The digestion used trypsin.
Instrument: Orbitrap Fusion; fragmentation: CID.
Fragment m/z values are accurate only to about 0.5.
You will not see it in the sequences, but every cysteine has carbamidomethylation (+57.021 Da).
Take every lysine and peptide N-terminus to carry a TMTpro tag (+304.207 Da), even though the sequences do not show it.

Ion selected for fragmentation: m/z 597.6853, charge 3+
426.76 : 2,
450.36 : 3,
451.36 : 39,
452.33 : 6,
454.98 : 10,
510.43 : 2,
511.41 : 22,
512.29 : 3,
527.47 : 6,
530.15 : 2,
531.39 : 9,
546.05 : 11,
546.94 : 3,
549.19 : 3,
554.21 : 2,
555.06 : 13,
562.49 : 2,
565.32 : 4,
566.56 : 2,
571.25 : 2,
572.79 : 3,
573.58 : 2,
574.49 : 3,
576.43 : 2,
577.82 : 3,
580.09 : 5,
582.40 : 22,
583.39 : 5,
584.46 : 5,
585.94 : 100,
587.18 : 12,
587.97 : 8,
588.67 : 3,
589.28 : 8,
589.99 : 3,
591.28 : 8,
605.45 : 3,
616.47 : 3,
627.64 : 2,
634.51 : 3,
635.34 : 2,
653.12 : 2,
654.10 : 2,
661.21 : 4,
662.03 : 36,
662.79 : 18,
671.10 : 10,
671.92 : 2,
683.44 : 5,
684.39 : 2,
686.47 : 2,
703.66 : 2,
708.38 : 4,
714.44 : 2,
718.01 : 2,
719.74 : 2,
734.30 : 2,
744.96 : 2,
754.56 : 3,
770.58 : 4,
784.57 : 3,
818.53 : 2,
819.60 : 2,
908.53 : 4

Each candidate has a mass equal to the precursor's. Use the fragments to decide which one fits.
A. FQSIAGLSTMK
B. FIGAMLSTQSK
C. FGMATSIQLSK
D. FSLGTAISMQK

Answer: A
Counting the matched b and y ions gives 7 for A, 3 for B, 3 for C and 2 for D.

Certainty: very strong
Fragment ions: [(451.36, "y1 +K"), (582.40, "y2 +M"), (683.44, "y3 +T"), (908.53, "b6"), (454.98, "b6++"), (511.41, "b7++ +L"), (555.06, "b8++ +S"), (671.10, "b10++ +TM"), (546.05, "b8-H2O++"), (662.03, "b10-H2O++"), (583.39, "y2 13C"), (684.39, "y3 13C")]